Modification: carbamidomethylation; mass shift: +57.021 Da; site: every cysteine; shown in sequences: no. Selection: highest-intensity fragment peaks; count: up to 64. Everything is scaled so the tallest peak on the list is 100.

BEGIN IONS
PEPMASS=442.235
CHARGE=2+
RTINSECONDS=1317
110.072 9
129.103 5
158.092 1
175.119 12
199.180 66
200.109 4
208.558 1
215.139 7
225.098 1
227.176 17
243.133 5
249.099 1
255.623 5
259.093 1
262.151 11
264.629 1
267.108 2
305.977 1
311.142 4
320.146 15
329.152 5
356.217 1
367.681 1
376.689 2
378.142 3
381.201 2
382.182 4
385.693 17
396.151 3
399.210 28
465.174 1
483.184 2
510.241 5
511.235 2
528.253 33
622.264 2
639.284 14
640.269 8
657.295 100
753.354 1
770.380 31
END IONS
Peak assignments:
175.119 y1
262.151 y2
399.210 y3
528.253 y4
264.629 y4^2
657.295 y5
329.152 y5^2
770.380 y6
385.693 y6^2
227.176 b2
356.217 b3
158.092 y1-17
381.201 y3-18
382.182 y3-17
510.241 y4-18
255.623 y4-18^2
639.284 y5-18
640.269 y5-17
320.146 y5-18^2
753.354 y6-17
376.689 y6-18^2
199.180 a2
215.139 internal LE-28
225.098 internal HS
243.133 internal LE
249.099 internal EH-18
259.093 internal EE
267.108 internal EH
378.142 internal EEH-18
396.151 internal EEH
483.184 internal EEHS
110.072 imm(H)
Call: LLEEHSR
Est. probability: 99%
Modified residues: none
Monoisotopic mass: 882.4559 Da
Explained intensity: 95%
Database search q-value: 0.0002
Source protein: Delta-1-pyrroline-5-carboxylate dehydrogenase, mitochondrial (ALDH4A1, P30038)
Order taken from the database: none

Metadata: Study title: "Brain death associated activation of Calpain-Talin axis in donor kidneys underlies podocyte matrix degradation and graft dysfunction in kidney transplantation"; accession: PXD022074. The biological material was derived from Homo sapiens. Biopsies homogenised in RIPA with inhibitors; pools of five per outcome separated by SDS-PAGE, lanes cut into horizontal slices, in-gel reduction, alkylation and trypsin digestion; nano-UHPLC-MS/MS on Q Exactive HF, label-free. Sample conditions: run type: fraction series; material: kidney cortex biopsy, pooled; fraction: gel slice 14. The protease used was trypsin. MS used: Q Exactive HF.